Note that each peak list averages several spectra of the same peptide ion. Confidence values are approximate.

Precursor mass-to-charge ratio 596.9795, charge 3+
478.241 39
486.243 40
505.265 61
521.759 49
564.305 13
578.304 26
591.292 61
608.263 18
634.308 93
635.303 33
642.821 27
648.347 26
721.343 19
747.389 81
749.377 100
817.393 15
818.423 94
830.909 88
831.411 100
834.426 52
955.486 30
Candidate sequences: {"KYSDNLLHALEGVSSR": "secure"}
Mods: none
Calculated mass: 1787.9166 Da
Bond coverage: 10 of 15
What each peak is:
478.241 39 y9^2
486.243 40 b8^2
505.265 61 y5
521.759 49 b9^2
564.305 13 unknown
578.304 26 b10^2
591.292 61 precursor-NH3^3
608.263 18 b5
634.308 93 y6
635.303 33 y6 13C
642.821 27 b11^2
648.347 26 y12^2
721.343 19 b6
747.389 81 y7
749.377 100 y14^2
817.393 15 b7-NH3
818.423 94 y8
830.909 88 y15^2
831.411 100 y15^2 13C
834.426 52 b7
955.486 30 y9

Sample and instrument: Sample origin: Zea mays. For these spectra the fragmentation method was CID.